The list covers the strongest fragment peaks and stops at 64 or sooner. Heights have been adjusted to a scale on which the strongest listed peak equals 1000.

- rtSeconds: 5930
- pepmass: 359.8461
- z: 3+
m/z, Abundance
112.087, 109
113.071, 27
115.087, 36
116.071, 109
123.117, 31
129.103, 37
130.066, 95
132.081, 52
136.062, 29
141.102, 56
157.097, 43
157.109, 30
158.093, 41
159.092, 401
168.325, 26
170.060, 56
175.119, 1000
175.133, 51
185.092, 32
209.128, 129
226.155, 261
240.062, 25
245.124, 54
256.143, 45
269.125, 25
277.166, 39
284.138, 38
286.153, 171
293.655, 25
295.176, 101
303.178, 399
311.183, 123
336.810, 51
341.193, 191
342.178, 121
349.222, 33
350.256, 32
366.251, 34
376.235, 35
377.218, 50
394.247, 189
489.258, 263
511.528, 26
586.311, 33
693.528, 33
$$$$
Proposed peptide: KPS(ph)VPWQR
Certainty: confident
Close rivals: none
Modified residues: phosphorylation on S3
Formula: C46H73N14O14P
Intensity explained: 68%
Protein: RAS protein activator like-3 (RASAL3, Q86YV0)
Organism: Homo sapiens
Precursor neutral mass: 1076.516 Da
Order taken from the database: K1-P2, S3-V4
Assigned peaks: 175.119 -> y1, 303.178 -> y2, 489.258 -> y3, 586.311 -> y4, 293.655 -> y4^2, 226.155 -> b2, 157.109 -> y1-18, 158.093 -> y1-17, 286.153 -> y2-17, 209.128 -> b2-17, 295.176 -> b3-98, 394.247 -> b4-98, 256.143 -> int. PW-28, 284.138 -> int. PW, 112.087 -> imm(R-17), 159.092 -> imm(W)

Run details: Species sampled: Homo sapiens. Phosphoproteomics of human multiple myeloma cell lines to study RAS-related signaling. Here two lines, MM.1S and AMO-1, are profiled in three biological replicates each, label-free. Sample details: health: multiple myeloma; strain: MM.1S; extract: phosphopeptide enrichment (Fe3+-IMAC). The proteins underwent trypsin digestion. MS instrument: Q Exactive Plus | fragmentation: HCD.